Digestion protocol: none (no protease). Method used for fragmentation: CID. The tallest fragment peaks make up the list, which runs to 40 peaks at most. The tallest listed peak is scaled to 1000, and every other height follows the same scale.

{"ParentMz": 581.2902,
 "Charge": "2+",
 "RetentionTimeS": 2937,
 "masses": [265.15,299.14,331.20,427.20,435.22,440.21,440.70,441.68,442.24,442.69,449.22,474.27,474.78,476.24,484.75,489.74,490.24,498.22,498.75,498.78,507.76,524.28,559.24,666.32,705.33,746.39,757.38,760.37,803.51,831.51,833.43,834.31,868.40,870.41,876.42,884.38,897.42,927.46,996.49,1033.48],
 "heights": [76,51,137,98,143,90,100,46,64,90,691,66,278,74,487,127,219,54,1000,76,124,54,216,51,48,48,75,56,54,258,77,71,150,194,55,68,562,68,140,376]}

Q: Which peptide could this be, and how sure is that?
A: KYGFYTHVF, firm

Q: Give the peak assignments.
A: 265.15 [y2], 440.21 [b7-H2O 2+], 440.70 [b7-NH3 2+], 449.22 [b7 2+], 489.74 [b8-H2O 2+], 490.24 [b8-NH3 2+], 498.75 [b8 2+], 666.32 [y5], 760.37 [b6], 870.41 [y7], 897.42 [b7], 996.49 [b8], 1033.48 [y8]

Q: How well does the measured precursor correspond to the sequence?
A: The calculated value is m/z 581.2900, and the resulting error is +0.3 ppm.

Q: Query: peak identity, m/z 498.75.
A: You are looking at b8 2+ at m/z 498.75, which corresponds to the first 8 residues (KYGFYTHV), charge 2+.

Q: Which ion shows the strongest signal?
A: m/z 498.75 is identified as b8 2+, representing the first 8 residues (KYGFYTHV), charge 2+.

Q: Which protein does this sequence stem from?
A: Prothrombin (F2, P00734), residues 599 to 607 (shared; other genes: 1).